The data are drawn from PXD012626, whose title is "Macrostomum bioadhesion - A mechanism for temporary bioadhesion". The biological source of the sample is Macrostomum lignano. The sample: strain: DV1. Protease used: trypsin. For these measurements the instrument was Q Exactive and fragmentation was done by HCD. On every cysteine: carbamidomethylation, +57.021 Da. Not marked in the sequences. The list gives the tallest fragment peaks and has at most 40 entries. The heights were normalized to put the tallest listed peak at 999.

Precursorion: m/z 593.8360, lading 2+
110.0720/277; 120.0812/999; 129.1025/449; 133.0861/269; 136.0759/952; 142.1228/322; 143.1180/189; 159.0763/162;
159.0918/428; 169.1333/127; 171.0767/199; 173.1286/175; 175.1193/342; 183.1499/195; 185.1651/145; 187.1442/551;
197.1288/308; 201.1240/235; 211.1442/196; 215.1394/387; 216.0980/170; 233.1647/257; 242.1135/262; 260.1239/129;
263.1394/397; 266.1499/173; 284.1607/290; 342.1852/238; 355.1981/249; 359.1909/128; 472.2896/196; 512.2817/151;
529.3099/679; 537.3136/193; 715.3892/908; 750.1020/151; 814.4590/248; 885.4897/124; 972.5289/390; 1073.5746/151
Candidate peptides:
#1 ITSAVWGPLSR 90%
Calculated monoisotopic mass: 1185.6506 Da
Share of listed intensity explained: 48%
Bonds covered: 7 of 10
Precursor neutral mass: 1185.657 Da
Fragment matches:
ion	m/z
int. SA	159.0763
imm W	159.0918
int. LS-CO	173.1286
y1	175.1193
int. PL-CO	183.1499
a2	187.1442
b2-H2O	197.1288
int. LS	201.1240
int. PL	211.1442
b2	215.1394
int. TSA-H2O	242.1135
int. TSA	260.1239
b3-H2O	284.1607
b4-H2O	355.1981
int. TSAV	359.1909
y4	472.2896
y5-NH3	512.2817
y5	529.3099
y7	814.4590
y8	885.4897
y9	972.5289
y10	1073.5746